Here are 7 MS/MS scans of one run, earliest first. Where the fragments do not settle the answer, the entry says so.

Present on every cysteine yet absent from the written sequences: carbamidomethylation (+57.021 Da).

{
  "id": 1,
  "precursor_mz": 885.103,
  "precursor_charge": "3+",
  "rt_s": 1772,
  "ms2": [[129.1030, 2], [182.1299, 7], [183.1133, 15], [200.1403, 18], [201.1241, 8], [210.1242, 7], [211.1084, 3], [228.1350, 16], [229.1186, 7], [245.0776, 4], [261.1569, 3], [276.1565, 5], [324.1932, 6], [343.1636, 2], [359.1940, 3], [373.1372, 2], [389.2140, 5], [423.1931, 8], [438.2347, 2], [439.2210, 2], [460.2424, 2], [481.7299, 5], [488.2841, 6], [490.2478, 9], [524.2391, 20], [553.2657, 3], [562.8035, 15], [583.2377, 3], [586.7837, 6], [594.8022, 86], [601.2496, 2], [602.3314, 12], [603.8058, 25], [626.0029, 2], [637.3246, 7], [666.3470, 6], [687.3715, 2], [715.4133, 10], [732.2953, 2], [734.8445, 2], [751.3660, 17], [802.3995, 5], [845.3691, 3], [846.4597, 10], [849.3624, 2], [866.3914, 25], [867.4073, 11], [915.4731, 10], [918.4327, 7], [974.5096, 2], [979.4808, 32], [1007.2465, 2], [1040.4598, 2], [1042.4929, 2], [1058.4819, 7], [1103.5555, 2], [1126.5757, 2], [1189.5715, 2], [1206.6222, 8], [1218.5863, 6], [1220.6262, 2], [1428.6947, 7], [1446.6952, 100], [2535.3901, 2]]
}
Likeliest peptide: [+43.0058]-AVFRGRMSMKEVDEQMLNVQNK
Confidence: probable, 90%
Marked peaks: 129.10 -> y1-H2O; 261.16 -> y2; 373.14 -> internal DEQ; 389.21 -> y3; 488.28 -> y4; 602.33 -> y5; 715.41 -> y6; 846.46 -> y7; 974.51 -> y8; 1103.56 -> y9; 1218.59 -> y10; 1428.69 -> y12-H2O; 1446.70 -> y12

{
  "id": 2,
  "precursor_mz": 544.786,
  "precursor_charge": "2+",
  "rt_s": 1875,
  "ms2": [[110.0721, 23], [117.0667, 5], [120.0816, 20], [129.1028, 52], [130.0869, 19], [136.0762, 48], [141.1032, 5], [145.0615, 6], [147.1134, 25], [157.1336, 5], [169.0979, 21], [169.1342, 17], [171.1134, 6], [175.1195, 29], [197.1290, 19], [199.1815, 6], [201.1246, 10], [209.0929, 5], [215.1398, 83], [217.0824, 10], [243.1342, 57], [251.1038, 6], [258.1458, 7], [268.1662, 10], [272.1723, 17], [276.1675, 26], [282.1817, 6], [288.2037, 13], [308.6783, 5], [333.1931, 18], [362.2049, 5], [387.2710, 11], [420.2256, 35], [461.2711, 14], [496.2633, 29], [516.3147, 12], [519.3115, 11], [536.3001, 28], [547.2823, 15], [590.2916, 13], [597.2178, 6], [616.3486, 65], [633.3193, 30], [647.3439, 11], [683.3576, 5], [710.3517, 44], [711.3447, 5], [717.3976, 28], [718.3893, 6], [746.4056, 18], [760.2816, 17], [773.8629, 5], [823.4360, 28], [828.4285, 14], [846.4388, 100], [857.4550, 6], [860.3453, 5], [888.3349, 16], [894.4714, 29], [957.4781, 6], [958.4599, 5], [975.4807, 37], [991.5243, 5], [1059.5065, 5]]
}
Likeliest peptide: LEETPVSWK
Confidence: confident, 99%
Marked peaks: 129.10 -> y1-H2O; 130.09 -> y1-NH3; 147.11 -> y1; 215.14 -> a2; 243.13 -> b2; 308.68 -> y5^2; 333.19 -> y2; 420.23 -> y3; 616.35 -> y5; 717.40 -> y6; 828.43 -> y7-H2O; 846.44 -> y7; 957.48 -> y8-H2O; 958.46 -> y8-NH3; 975.48 -> y8

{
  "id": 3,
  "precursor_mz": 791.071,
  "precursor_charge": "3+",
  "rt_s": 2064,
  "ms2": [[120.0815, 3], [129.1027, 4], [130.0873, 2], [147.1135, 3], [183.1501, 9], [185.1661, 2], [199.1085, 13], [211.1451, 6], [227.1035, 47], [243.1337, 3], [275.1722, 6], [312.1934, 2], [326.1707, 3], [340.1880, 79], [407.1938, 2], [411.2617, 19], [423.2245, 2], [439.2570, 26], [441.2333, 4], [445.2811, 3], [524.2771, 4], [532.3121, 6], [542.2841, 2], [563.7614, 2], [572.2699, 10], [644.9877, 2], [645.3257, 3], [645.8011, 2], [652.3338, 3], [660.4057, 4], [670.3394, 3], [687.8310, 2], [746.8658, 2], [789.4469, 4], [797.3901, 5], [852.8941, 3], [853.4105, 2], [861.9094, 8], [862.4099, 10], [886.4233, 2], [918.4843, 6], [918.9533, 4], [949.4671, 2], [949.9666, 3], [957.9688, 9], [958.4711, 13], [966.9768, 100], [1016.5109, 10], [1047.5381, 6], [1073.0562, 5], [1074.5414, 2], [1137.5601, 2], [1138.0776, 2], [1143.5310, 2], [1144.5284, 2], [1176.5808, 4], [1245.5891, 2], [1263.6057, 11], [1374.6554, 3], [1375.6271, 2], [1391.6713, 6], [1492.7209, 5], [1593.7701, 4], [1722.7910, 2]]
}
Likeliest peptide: PELVPIETTQSEEEEKSGLGAK
Confidence: confident, 99%
Marked peaks: 129.10 -> y1-H2O; 130.09 -> y1-NH3; 147.11 -> y1; 183.15 -> internal PI-CO; 199.11 -> a2; 211.15 -> internal PI; 227.10 -> b2; 243.13 -> internal EL; 275.17 -> y3; 312.19 -> a3; 340.19 -> b3; 411.26 -> a4; 439.26 -> b4; 441.23 -> internal PIET; 445.28 -> y5; 524.28 -> y10^2; 532.31 -> y6; 542.28 -> internal PIETT; 660.41 -> y7; 670.34 -> internal PIETTQ; 687.83 -> y13-NH3^2; 746.87 -> y14^2; 789.45 -> y8; 797.39 -> y15^2; 861.91 -> y16^2; 862.41 -> y16^2 iso1; 918.48 -> y9; 957.97 -> y18-H2O^2; 958.47 -> y18-NH3^2; 966.98 -> y18^2; 1016.51 -> y19^2; 1047.54 -> y10; 1073.06 -> y20^2; 1176.58 -> y11; 1245.59 -> y12-H2O; 1263.61 -> y12; 1374.66 -> y13-NH3; 1391.67 -> y13; 1492.72 -> y14; 1593.77 -> y15

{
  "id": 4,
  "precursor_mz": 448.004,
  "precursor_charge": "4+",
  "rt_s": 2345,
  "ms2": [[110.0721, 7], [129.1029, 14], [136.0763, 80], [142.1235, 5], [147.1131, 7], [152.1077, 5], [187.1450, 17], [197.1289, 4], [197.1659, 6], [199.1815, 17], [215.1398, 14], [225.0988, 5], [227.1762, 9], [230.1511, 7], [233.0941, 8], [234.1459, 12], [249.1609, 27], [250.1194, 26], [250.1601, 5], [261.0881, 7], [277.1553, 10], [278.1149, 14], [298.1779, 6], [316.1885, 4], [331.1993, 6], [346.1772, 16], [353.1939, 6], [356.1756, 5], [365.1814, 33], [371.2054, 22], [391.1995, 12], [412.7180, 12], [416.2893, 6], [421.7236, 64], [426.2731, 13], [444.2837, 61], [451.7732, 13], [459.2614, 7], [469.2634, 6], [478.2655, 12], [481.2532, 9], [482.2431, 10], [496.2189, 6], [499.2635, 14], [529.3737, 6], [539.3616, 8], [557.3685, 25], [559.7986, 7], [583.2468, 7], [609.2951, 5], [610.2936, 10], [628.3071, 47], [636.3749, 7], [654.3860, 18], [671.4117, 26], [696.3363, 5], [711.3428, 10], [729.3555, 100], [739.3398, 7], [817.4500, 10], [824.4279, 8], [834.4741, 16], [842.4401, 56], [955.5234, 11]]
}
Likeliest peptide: KTTLLNYILTEQHSK
Confidence: confident, 99%
Marked peaks: 110.07 -> immonium H; 129.10 -> y1-H2O; 136.08 -> immonium Y; 147.11 -> y1; 187.15 -> internal TL-CO; 197.13 -> internal TL-H2O; 199.18 -> internal LL-CO; 215.14 -> internal TL; 225.10 -> internal HS; 227.18 -> internal LL; 230.15 -> b2; 234.15 -> y2; 249.16 -> internal YI-CO; 250.12 -> internal NY-CO; 277.16 -> internal YI; 278.11 -> internal NY; 298.18 -> internal TTL-H2O; 316.19 -> internal TTL; 331.20 -> b3; 353.19 -> y3-H2O; 356.18 -> y6-H2O^2; 365.18 -> y6^2; 371.21 -> y3; 391.20 -> internal LNY; 412.72 -> y7-H2O^2; 416.29 -> a4; 421.72 -> y7^2; 426.27 -> b4-H2O; 444.28 -> b4; 469.26 -> y8-H2O^2; 478.27 -> y8^2; 481.25 -> y4-H2O; 482.24 -> y4-NH3; 496.22 -> internal TEQH; 499.26 -> y4; 529.37 -> a5; 539.36 -> b5-H2O; 557.37 -> b5; 559.80 -> y9^2; 610.29 -> y5-H2O; 628.31 -> y5; 654.39 -> b6-NH3; 671.41 -> b6; 711.34 -> y6-H2O; 729.36 -> y6; 817.45 -> b7-NH3; 824.43 -> y7-H2O; 834.47 -> b7; 842.44 -> y7; 955.52 -> y8

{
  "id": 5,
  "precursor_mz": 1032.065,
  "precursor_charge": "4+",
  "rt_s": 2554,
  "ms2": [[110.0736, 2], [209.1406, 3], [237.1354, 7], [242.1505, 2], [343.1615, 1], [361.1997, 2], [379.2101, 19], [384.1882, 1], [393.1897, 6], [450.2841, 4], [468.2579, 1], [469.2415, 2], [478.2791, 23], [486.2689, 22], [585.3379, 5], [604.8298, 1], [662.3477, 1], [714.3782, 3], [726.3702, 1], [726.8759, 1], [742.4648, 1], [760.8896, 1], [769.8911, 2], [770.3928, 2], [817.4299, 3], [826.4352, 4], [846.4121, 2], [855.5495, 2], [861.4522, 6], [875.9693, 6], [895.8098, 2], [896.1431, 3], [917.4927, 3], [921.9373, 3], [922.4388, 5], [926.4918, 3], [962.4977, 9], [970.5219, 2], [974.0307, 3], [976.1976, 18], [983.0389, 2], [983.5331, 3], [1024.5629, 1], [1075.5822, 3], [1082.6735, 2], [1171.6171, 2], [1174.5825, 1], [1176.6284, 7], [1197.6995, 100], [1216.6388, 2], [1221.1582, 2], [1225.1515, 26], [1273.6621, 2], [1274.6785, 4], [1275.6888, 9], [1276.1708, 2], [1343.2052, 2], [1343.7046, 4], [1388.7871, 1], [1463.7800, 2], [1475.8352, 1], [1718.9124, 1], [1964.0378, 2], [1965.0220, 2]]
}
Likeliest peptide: [+42.0106]-DSLSGISLQKKLQHVPGTQPHLDQSIVTITFEVPGNAK
Confidence: probable, 90%
Marked peaks: 110.07 -> immonium H; 379.21 -> internal LQH; 384.19 -> internal PGTQ; 469.24 -> y5-NH3; 478.28 -> internal LQHV; 486.27 -> y5; 585.34 -> y6; 714.38 -> y7; 861.45 -> y8; 895.81 -> y25^3; 896.14 -> y25^3 iso1; 962.50 -> y9; 976.20 -> y27^3; 1024.56 -> y19-H2O^2; 1075.58 -> y10; 1176.63 -> y11; 1216.64 -> y23-NH3^2; 1225.15 -> y23^2; 1274.68 -> y24^2; 1275.69 -> y12; 1343.21 -> y25^2; 1343.70 -> y25^2 iso1; 1388.79 -> y13; 1463.78 -> y27^2; 1475.84 -> y14; 1718.91 -> y16

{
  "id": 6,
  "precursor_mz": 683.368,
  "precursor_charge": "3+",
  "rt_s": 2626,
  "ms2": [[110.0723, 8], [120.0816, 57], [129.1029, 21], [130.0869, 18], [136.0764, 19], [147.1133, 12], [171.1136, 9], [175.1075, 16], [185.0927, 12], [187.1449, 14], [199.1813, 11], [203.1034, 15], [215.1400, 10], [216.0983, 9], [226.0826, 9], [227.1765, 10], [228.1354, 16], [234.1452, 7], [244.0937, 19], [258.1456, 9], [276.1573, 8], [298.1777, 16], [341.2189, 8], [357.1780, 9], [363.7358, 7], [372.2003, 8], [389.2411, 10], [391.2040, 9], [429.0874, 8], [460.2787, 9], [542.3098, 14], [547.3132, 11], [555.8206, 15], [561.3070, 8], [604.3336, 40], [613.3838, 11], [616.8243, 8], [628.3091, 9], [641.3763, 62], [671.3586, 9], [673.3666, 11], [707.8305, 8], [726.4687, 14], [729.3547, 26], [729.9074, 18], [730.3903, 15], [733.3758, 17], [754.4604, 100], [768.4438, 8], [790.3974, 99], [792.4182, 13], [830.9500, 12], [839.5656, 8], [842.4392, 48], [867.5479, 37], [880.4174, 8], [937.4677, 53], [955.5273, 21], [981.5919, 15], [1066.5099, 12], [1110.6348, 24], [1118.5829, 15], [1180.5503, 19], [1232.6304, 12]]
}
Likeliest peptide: SKRVAVILNEFGEGSALEK as its M+1 isotope
Confidence: possible, 60%
Other possibilities: SKRVAVILN[+0.9840]EFGEGSALEK [unlikely, 25%]
Marked peaks, taking the likeliest candidate: 120.08 -> immonium F; 129.10 -> y1-H2O; 130.09 -> y1-NH3; 147.11 -> y1; 216.10 -> internal GSA; 226.08 -> internal GEG-H2O; 244.09 -> internal GEG; 258.15 -> y2-H2O; 276.16 -> y2; 341.22 -> internal ILN; 357.18 -> internal LNE; 389.24 -> y3; 460.28 -> y4; 547.31 -> y5; 604.33 -> y6; 733.38 -> y7; 790.40 -> y8; 937.47 -> y9; 1066.51 -> y10; 1180.55 -> y11

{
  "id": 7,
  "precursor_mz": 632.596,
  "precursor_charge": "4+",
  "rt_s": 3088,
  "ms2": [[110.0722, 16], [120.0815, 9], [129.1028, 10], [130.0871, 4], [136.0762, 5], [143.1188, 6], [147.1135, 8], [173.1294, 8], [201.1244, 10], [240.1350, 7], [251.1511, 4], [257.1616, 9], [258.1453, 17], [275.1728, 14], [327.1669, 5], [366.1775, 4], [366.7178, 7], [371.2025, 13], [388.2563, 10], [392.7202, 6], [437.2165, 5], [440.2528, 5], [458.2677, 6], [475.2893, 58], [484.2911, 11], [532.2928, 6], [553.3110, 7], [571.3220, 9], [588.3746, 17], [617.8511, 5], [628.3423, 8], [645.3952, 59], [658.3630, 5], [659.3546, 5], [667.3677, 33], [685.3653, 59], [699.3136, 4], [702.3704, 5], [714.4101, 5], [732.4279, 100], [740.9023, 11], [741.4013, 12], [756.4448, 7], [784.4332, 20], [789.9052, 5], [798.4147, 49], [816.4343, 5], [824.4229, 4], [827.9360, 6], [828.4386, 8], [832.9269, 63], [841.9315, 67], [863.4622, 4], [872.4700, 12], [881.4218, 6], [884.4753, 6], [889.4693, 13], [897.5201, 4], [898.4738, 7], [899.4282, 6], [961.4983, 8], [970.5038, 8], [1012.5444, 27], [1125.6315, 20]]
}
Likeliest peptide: RVDLSNVLDLHAFDSLSGISLQK
Confidence: confident, 99%
Marked peaks: 110.07 -> immonium H; 120.08 -> immonium F; 129.10 -> y1-H2O; 130.09 -> y1-NH3; 147.11 -> y1; 173.13 -> internal LS-CO; 201.12 -> internal LS; 251.15 -> internal LH; 257.16 -> y2-H2O; 258.15 -> y2-NH3; 275.17 -> y2; 366.18 -> internal DLH; 366.72 -> y7^2; 371.20 -> b3; 388.26 -> y3; 392.72 -> b7^2; 437.22 -> internal DLHA; 440.25 -> b8-H2O^2; 458.27 -> y4-NH3; 475.29 -> y4; 484.29 -> b4; 553.31 -> b5-H2O; 571.32 -> b5; 588.37 -> y5; 628.34 -> parent-NH3^4; 645.40 -> y6; 658.36 -> b12-H2O^2; 667.37 -> b12^2; 685.37 -> b6; 714.41 -> y7-H2O; 732.43 -> y7; 740.90 -> b13^2; 741.40 -> b13^2 iso1; 784.43 -> b7; 789.91 -> b14-NH3^2; 798.41 -> b14^2; 832.93 -> b15-H2O^2; 841.93 -> b15^2; 863.46 -> y16-H2O^2; 872.47 -> y16^2; 889.47 -> b16-H2O^2; 897.52 -> b8; 898.47 -> b16^2; 961.50 -> b18-H2O^2; 970.50 -> b18^2; 1012.54 -> b9; 1125.63 -> b10

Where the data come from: Origin (species): Homo sapiens. Fragmentation used: HCD.